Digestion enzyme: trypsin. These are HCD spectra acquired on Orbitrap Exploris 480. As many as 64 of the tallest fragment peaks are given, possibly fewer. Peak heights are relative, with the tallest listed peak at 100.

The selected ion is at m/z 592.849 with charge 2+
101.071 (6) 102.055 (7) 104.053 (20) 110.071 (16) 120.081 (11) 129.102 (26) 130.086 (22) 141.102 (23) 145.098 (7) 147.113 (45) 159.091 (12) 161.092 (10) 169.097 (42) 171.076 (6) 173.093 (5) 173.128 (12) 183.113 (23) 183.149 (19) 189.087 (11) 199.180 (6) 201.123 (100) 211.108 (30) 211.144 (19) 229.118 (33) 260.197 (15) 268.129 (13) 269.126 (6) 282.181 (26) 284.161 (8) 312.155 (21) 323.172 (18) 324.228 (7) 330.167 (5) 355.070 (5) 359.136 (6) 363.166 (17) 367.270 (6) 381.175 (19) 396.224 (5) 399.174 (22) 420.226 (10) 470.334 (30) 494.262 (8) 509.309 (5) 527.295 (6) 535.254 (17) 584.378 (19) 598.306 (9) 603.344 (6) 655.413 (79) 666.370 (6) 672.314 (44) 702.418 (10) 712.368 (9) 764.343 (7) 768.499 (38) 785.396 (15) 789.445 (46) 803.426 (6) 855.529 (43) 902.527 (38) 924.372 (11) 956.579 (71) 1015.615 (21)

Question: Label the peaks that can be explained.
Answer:
147.113,y1
260.197,y2
470.334,y4
584.378,y5
655.413,y6
768.499,y7
855.529,y8
956.579,y9
229.118,b2
330.167,b3
129.102,y1-18
130.086,y1-17
211.108,b2-18
312.155,b3-18
102.055,a1
201.123,a2
161.092,internal TS-28
171.076,internal TS-18
183.149,internal PI-28
189.087,internal TS
211.144,internal PI
324.228,internal PII
396.224,internal LANP

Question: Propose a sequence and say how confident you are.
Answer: EVTSLANPIIK [very strong]
Probable co-eluting peptide: APIISVQNLTK (2+), giving b2 169.097, b3 282.181, y5 603.344, y6 702.418, y7 789.445, y8 902.527, y9 1015.615